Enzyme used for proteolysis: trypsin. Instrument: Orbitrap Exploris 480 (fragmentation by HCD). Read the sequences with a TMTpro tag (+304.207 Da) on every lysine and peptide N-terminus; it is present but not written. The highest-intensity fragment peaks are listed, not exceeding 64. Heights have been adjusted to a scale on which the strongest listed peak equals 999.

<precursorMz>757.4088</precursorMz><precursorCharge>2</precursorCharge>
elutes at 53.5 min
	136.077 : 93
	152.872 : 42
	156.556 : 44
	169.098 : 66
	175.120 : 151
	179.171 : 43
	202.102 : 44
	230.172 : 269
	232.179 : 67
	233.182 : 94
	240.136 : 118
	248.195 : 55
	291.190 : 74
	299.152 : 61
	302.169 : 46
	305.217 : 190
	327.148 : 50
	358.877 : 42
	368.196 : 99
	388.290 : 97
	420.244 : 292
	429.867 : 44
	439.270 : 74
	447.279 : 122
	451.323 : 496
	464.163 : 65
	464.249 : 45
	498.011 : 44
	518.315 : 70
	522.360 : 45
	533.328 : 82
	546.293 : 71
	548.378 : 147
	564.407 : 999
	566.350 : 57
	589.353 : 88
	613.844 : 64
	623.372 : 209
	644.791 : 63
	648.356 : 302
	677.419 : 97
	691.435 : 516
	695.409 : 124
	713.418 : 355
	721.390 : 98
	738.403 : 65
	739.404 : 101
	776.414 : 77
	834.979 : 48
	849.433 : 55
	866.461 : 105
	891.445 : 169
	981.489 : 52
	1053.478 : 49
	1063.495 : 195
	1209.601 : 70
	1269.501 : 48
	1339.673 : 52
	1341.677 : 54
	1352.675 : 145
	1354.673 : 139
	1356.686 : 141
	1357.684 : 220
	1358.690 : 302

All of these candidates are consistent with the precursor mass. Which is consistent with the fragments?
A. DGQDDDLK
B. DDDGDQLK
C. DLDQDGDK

Option: C; peptide: DLDQDGDK. Matches among the b and y ions: 4 for A, 4 for B and 12 for C.

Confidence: 0.99
Peak assignments: 305.217 [tag ion]; 420.244 [b1]; 451.323 [y1]; 533.328 [b2]; 566.350 [y2]; 623.372 [y3]; 648.356 [b3]; 738.403 [y4]; 776.414 [b4]; 849.433 [y5-NH3]; 866.461 [y5]; 891.445 [b5]; 981.489 [y6]; 1063.495 [b7]